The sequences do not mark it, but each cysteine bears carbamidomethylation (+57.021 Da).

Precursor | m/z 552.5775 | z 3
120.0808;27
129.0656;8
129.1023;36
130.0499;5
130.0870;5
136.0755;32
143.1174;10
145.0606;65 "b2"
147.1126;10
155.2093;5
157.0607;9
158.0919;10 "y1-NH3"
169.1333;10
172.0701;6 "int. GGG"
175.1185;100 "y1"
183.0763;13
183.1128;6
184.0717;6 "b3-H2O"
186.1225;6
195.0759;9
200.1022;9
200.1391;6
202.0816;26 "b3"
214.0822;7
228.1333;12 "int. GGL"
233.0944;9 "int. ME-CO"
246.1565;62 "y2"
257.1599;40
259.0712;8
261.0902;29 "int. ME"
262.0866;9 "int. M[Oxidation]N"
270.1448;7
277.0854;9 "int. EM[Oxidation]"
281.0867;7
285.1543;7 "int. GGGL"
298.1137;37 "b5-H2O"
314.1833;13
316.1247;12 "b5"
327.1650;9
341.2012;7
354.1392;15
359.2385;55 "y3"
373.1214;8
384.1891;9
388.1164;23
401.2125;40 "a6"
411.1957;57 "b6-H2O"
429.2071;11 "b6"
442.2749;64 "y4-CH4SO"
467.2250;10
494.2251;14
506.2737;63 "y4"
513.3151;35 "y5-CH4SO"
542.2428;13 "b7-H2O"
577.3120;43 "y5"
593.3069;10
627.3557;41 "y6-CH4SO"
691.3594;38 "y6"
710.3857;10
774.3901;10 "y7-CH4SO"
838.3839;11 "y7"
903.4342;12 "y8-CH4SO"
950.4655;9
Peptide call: SGGGGLMEEM[Oxidation]NAM[Oxidation]LAR
Confidence: 95%
Not ruled out: SGGGGLM[Oxidation]EEMNAM[Oxidation]LAR [5%]
PTMs: oxidation on M10 and oxidation on M13 | Chemical formula: C64H110N20O25S3 | Matched intensity: 68% | Protein match: Vasodilator-stimulated phosphoprotein (VASP, P50552) | Measured neutral mass: 1654.711 Da | Residues whose order the peaks leave open: S1-G2, M7-E9

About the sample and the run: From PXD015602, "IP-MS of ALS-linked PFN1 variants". Origin (species): Homo sapiens. The enzyme used for digestion was trypsin. Acquisition: HCD on Q Exactive.